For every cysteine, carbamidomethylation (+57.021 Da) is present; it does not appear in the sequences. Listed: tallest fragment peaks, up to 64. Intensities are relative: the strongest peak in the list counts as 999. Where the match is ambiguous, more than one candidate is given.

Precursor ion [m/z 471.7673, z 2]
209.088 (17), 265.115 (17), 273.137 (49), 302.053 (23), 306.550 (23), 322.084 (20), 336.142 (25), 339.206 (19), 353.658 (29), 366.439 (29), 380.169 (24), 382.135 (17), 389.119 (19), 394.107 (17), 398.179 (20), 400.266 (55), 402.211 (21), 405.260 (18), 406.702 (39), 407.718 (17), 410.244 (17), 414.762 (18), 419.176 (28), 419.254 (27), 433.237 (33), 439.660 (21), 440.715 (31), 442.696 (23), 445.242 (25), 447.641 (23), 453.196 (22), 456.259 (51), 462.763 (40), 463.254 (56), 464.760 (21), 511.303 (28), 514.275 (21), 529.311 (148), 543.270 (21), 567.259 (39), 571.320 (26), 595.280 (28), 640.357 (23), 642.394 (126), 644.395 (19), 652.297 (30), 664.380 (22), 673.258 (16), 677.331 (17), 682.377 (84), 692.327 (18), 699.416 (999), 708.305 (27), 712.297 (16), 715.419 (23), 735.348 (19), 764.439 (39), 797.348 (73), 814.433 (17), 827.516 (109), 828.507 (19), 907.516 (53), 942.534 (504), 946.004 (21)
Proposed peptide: DKGIERPK
Confidence: 90%
PTMs: none | Explained intensity: 61% | Bond coverage: 5 of 7 | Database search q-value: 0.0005 | Protein: Fused isobutyryl-CoA mutase (icmF, A5FHG1) | Precursor neutral mass: 941.520 Da | Order not shown by the fragments: R6-K8
Matched peaks:
y3	400.266
y7-H2O²⁺	405.260
int GIER	456.259
p-H2O²⁺	462.763
p-NH3²⁺	463.254
y4-H2O	511.303
y4	529.311
b5	543.270
y5	642.394
y6	699.416
y7	827.516
p	942.534

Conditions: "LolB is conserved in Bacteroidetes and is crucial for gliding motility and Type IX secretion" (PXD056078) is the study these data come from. Sample organism: Flavobacterium johnsoniae. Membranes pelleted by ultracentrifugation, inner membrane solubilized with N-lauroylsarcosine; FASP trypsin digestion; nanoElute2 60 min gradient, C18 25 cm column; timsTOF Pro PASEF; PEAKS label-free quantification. Proteins were proteolysed with trypsin. These spectra were measured on timsTOF Pro.